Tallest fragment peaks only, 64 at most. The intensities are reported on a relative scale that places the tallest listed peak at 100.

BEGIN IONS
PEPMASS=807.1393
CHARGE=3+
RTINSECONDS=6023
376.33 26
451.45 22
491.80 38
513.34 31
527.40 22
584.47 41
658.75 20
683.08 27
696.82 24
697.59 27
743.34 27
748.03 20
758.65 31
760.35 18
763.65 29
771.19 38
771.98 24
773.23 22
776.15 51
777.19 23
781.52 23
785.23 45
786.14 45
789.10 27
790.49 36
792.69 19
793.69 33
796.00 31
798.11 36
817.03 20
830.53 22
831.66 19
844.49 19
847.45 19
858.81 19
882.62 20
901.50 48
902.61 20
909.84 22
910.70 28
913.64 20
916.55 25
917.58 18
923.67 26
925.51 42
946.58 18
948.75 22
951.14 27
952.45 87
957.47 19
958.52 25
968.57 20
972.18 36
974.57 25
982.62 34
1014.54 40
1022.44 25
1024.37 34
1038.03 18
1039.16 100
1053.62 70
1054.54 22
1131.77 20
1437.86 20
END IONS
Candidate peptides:
  [TMT6plex]-IPNIYAIGD[Dehydrated]VVAGPMLAHK[TMT6plex] (highly likely, 85%)
  something else (less likely, 15%)
Theoretical neutral mass: 2418.3863 Da
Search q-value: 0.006
Protein's organism: Mus musculus
Order not shown by the fragments: P2-Y5, G8-V11, P14-M15
Annotation: 376.33 is y1 | 451.45 is b6++ | 491.80 is y7++ | 513.34 is y2 | 584.47 is y3 | 697.59 is y4 | 748.03 is b13++ | 760.35 is y13++ | 830.53 is b5 | 901.50 is b6 | 902.61 is b6 13C | 925.51 is y6 | 982.62 is y7 | 1014.54 is b7 | 1022.44 is b18++ | 1039.16 is y18++ | 1053.62 is y8 | 1054.54 is y8 13C | 1437.86 is b12

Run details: The sample analysed here came from Mus musculus. Peptides were generated by digestion with trypsin. Data were collected with CID fragmentation on LTQ Orbitrap Velos. MS2 resolution: low (0.5 m/z tolerance).